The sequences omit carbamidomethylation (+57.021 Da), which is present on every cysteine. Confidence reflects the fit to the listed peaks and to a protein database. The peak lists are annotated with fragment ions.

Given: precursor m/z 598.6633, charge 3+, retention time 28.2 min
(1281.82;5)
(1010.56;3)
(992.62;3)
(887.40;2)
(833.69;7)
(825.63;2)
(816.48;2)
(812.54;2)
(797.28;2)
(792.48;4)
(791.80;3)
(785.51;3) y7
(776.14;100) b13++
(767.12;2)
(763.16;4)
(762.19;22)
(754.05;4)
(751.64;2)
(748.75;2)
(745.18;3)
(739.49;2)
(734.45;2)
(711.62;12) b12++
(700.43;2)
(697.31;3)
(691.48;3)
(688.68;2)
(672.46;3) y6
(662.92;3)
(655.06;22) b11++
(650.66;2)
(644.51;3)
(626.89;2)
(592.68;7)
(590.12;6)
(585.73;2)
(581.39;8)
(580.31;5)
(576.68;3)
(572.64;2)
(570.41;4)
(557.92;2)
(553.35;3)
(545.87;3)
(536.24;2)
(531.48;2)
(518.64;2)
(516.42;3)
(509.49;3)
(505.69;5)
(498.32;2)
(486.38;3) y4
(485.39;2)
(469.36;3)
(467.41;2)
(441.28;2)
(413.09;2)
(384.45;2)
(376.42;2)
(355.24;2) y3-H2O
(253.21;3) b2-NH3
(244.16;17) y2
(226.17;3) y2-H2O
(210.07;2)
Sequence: LRPIDREEIGEIEPK
Conf.: 99%
Formula: C78H132N22O26
Calculated mass: 1792.9683 Da
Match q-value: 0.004
Precursor neutral mass: 1792.968 Da
Order not shown by the fragments: L1-E8, G10-E11, P14-K15

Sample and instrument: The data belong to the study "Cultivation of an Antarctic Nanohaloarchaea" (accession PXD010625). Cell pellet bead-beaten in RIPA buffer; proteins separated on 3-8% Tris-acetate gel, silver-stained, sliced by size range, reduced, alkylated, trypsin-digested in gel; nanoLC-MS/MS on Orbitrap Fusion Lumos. Sample details: run type: fraction series; organism: Candidatus Nanohaloarchaeum antarcticus with Halorubrum lacusprofundi (enrichment co-culture); material: cells (whole cell protein extract); extract: SDS-PAGE gel slice, in-gel trypsin digest; fraction: gel slice 175-315 kDa. Cleavage enzyme: trypsin. Run on Orbitrap Fusion Lumos. Fragment tolerance: 0.5 m/z.